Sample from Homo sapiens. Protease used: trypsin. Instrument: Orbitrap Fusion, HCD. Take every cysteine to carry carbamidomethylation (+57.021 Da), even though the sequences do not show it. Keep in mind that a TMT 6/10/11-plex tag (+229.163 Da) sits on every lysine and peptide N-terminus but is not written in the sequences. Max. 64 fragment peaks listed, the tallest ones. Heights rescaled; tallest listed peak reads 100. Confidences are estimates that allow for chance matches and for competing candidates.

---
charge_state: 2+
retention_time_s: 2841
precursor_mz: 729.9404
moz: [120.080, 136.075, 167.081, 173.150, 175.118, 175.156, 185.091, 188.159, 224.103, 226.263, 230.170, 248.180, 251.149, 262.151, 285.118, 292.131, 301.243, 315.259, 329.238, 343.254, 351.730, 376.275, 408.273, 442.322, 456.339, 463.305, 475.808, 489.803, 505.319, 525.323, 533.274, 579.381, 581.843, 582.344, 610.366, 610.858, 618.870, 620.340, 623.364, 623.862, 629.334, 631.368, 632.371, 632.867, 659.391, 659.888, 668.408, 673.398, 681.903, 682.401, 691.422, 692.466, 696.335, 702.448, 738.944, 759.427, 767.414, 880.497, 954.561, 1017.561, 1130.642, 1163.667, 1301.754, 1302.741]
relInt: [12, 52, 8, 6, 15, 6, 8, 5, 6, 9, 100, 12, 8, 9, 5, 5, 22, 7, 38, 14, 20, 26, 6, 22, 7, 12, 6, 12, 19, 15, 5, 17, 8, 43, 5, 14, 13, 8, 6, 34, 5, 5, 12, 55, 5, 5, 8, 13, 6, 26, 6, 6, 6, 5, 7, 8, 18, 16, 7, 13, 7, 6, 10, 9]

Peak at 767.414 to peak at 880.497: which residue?
Taking the difference yields 113.083, in agreement with leucine or isoleucine (L/I), residue mass 113.084.

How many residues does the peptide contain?
A total of 8 residues.

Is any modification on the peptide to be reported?
None to report.

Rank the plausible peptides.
{"VIHLFDEK": "near certain, 99%"}

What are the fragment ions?
120.08: immonium F
230.17: cleaved tag
301.24: a1
329.24: b1
376.28: y1
442.32: b2
505.32: y2
579.38: b3
620.34: y3
692.47: b4
767.41: y4
880.50: y5
954.56: b6
1017.56: y6
1130.64: y7